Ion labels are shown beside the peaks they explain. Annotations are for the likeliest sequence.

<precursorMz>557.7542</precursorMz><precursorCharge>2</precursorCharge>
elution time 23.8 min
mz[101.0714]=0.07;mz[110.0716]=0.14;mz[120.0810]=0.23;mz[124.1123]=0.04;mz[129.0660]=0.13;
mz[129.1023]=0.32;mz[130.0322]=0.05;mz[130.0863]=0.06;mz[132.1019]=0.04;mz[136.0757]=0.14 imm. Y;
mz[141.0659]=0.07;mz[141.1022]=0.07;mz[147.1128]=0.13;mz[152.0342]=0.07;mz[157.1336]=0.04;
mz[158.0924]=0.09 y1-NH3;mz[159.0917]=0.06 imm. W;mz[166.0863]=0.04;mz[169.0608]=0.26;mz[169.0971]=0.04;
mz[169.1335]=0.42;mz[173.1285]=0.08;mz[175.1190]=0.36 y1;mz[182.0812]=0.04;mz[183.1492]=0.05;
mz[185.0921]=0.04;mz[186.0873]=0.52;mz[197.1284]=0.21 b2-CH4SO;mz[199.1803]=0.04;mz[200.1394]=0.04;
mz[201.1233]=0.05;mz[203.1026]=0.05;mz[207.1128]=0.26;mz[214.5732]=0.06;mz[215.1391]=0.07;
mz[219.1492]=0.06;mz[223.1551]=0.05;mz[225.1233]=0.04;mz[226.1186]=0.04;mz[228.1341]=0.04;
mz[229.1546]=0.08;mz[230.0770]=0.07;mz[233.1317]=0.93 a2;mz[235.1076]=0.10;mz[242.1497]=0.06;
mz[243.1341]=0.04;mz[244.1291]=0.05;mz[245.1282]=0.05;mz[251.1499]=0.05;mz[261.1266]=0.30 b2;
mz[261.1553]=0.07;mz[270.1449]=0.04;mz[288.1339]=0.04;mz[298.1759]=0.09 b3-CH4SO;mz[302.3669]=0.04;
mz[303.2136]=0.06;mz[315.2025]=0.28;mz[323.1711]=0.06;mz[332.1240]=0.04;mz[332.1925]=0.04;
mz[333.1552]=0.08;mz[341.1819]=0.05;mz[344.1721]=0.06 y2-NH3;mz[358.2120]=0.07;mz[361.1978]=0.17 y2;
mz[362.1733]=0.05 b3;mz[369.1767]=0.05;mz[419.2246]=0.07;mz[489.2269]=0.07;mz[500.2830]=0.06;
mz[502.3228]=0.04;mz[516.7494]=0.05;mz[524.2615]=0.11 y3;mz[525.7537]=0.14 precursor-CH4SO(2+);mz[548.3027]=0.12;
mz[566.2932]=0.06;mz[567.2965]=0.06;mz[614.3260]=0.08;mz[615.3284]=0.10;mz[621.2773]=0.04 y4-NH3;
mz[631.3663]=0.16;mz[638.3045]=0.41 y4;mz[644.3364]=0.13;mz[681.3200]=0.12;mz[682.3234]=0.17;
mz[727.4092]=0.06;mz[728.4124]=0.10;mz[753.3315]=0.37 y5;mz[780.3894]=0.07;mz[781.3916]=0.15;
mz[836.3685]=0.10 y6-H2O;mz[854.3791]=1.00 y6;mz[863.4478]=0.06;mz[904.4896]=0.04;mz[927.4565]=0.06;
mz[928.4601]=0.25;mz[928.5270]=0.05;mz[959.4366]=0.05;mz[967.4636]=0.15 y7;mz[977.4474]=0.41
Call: M[Oxidation]LTDNYWR - 99%
PTMs: oxidation on M1
Theoretical neutral mass: 1113.4913 Da
Precursor error: +2.3 ppm
Backbone bonds with an ion: 7 of 7
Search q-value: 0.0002
Residues whose order the peaks leave open: none

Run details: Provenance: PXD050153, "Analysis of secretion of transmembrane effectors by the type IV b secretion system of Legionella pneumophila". The biological material was derived from Legionella pneumophila. Enzyme used for proteolysis: trypsin. MS/MS on Q Exactive, fragmentation by HCD.